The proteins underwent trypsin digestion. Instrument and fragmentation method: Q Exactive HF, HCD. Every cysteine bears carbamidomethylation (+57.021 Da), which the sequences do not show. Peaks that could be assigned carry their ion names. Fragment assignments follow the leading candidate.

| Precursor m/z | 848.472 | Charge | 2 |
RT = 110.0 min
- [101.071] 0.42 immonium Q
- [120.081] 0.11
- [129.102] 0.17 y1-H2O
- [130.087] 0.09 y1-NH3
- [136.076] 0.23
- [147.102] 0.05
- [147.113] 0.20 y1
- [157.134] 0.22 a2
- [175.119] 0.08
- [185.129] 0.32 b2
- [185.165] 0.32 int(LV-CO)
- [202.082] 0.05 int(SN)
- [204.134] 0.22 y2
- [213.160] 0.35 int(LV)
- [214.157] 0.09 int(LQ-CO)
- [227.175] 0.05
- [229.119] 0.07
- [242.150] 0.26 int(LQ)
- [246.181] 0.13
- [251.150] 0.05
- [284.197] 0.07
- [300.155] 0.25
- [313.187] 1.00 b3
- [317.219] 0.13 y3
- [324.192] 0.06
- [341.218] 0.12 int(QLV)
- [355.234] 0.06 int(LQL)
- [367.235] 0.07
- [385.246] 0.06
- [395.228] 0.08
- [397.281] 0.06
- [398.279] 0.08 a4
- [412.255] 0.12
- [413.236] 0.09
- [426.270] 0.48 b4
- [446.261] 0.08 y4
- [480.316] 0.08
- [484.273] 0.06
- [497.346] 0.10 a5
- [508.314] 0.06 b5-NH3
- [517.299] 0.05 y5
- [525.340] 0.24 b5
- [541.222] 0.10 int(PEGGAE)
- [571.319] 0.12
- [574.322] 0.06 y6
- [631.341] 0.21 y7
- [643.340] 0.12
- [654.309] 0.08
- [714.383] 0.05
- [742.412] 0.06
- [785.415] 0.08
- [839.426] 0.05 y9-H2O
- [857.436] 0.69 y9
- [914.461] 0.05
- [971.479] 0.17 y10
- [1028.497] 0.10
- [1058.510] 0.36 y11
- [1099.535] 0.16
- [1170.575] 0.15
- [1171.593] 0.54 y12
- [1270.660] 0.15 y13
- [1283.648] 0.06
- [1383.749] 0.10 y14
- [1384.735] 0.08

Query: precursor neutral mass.
1694.929 Da, found by subtracting 1.00728 from the m/z and multiplying the difference by 2.

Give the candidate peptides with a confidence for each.
ALQLVLSNPEGGAELGK
Conf.: very strong, 99%
Likely co-fragmented peptide: IADLLAANEAAPELER (2+, m/z 848.45): 175.119: y1 | 300.155: b3 | 413.236: b4 | 643.340: y5 | 714.383: y6 | 785.415: y7 | 914.461: y8 | 1028.497: y9 | 1099.535: y10 | 1170.575: y11